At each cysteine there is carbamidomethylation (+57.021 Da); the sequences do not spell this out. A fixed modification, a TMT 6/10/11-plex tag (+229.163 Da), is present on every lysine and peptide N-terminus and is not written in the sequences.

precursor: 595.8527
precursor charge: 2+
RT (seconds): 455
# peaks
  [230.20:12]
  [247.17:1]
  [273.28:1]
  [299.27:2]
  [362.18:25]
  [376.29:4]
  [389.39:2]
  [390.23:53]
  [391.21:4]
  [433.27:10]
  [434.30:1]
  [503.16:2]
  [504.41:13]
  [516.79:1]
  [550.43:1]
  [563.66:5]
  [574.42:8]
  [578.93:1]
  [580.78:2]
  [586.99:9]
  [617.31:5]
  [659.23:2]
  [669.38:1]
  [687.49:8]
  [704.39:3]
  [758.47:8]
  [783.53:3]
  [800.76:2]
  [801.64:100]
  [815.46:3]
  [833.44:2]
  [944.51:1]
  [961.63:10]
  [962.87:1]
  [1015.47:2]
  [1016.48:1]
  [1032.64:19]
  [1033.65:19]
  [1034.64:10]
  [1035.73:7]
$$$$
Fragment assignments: 376.29 = y1 | 433.27 = y2 | 504.41 = y3 | 617.31 = y4 | 704.39 = y5 | 801.64 = y6 | 390.23 = b1 | 574.42 = b3 | 758.47 = b5 | 815.46 = b6 | 783.53 = y6-H2O | 362.18 = a1 | 586.99 = precursor-H2O^2+ | 391.21 = b1 iso1 | 434.30 = y2 iso1
Peptide call: CPSLAGK
Reliability: 99%
PTMs: only the fixed ones | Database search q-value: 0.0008 | Taxon: Homo sapiens | Precursor neutral mass: 1189.691 Da

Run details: The sample analysed here came from Homo sapiens. The sample was digested using trypsin. The peptide ions were fragmented by CID; the mass spectrometer was Orbitrap Fusion. The fragment scans are low resolution (about ±0.5 m/z).